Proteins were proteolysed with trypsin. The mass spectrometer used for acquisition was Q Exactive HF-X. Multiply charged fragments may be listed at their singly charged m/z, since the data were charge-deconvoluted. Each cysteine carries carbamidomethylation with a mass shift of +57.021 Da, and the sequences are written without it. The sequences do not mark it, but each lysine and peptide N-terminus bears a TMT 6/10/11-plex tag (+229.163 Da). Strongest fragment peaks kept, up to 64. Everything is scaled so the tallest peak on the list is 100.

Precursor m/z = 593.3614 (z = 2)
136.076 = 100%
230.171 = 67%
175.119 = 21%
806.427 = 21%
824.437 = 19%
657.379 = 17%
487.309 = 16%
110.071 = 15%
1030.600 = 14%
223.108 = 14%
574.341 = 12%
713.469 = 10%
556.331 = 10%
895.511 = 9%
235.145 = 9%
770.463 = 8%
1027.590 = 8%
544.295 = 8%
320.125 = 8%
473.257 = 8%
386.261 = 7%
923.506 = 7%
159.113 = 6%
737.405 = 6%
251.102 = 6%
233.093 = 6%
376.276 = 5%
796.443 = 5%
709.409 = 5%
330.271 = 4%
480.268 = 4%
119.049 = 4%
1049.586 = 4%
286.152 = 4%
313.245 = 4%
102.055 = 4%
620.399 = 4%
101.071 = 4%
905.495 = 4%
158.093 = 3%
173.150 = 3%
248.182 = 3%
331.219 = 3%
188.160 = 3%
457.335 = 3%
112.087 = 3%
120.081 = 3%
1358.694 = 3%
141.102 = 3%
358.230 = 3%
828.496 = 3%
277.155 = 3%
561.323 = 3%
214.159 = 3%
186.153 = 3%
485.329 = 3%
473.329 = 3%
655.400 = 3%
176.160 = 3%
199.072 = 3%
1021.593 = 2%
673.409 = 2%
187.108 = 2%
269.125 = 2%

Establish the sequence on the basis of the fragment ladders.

The 2+ precursor ion, m/z 593.3614, has neutral mass 1184.708 Da.

In the y series, reading runs from the C-terminus and begins at water plus a proton (19.018):
y1 175.119: +156.101 = R
y(n) 713.469: +538.350 = an unresolved gap
y(n) 828.496: +115.027 = D
Last y -> MH+ (whole peptide): 357.22 = Q with the terminal +229.16

The b series goes from the N-terminus, and its starting value is a proton (1.007):
b1 358.230: +357.223 = Q with the terminal +229.16
b2 473.257: +115.027 = D
b3 544.295: +71.038 = A
b4 657.379: +113.084 = L/I
b5 770.463: +113.084 = L/I
Gap from the last b ion to MH+ - H2O: 397.24 = an unresolved gap

Joining the ladders at b 770.463 and y 175.119: 241.14 = a gap that fits L/I + Q (order open)

Together the steps give QDALL[241.14]R, with each open stretch written as its mass. Any L could be I.

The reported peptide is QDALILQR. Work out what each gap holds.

241.14 Da is LQ, whose residues add up to 241.143.
Total: 1184.708 Da calculated, 1184.708 Da from the precursor.

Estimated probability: 0.99
Fragment matches: immonium Q (101.071), immonium R-NH3 (112.087), y1-NH3+ (158.093), y1+ (175.119), cleaved tag (230.171), y2-NH3+ (286.152), b1+ (358.230), b2+ (473.257), b3+ (544.295), b4+ (657.379), y6+ (713.469), b5+ (770.463), y7+ (828.496)